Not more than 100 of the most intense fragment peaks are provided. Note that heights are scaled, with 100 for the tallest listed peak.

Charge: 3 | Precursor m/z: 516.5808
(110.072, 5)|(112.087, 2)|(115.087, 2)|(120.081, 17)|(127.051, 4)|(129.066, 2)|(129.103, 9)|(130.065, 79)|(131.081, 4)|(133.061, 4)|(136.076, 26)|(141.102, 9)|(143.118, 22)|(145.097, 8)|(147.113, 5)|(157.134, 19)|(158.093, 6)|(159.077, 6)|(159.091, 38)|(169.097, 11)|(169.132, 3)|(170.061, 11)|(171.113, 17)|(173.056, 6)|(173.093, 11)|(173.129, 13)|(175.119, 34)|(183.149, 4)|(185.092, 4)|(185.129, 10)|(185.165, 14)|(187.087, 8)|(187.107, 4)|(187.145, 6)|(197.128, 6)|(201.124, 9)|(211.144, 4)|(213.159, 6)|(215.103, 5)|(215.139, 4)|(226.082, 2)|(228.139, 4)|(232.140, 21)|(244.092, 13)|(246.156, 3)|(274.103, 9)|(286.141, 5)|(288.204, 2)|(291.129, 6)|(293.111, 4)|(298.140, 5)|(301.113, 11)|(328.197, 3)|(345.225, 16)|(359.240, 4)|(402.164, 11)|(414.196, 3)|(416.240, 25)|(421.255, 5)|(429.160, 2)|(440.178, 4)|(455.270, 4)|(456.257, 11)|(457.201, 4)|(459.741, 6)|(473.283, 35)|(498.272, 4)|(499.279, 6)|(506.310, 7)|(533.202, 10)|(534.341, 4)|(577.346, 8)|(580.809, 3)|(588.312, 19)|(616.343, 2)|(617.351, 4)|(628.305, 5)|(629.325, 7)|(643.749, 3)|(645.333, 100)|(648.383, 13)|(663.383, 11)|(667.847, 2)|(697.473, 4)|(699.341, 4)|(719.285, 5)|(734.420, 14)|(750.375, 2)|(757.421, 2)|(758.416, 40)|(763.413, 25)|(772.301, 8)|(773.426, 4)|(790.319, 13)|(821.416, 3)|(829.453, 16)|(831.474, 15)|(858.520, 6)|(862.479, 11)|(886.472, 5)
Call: TGDQMWALGDQLGR 0.99
Elemental formula: C65H102N20O22S | Precursor error: +0.5 ppm | Share of listed intensity explained: 40% | Backbone bonds with an ion: 12 of 13 | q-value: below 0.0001 | Protein match: Pyruvate dehydrogenase E1 component (aceE, Q0RFQ0) | Protein's organism: Frankia alni | Order not fixed by the main ion series: T1-G2
Interpreted peaks:
645.33,y6+
758.42,y7+
159.09,imm(W)
473.28,y4+
175.12,y1+
232.14,y2+
588.31,y5+
345.23,y3+
829.45,y8+
790.32,b7+
402.16,b4+
456.26,y4-NH3+
301.11,int GDQ
533.20,b5+
274.10,b3+
159.08,b2+
158.09,y1-NH3+
286.14,int LGD
719.29,b6+
628.31,y6-NH3+
455.27,y4-H2O+
131.08,a2+
414.20,int LGDQ
328.20,y3-NH3+
112.09,imm(R-NH3)
Probable co-eluting peptide: GLVDAAFLAR (2+), giving b2+ 171.11, y2+ 246.16, y3+ 359.24, y4+ 506.31, y5+ 577.35, y6+ 648.38, y7+ 763.41, y8+ 862.48

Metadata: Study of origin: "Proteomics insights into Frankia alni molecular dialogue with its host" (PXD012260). The origin of the sample is Frankia alni ACN14a. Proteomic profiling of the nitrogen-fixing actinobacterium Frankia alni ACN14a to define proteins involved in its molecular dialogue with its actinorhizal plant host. Conditions of this sample: strain: ACN14a. Digestion: trypsin. Instrument = Q Exactive.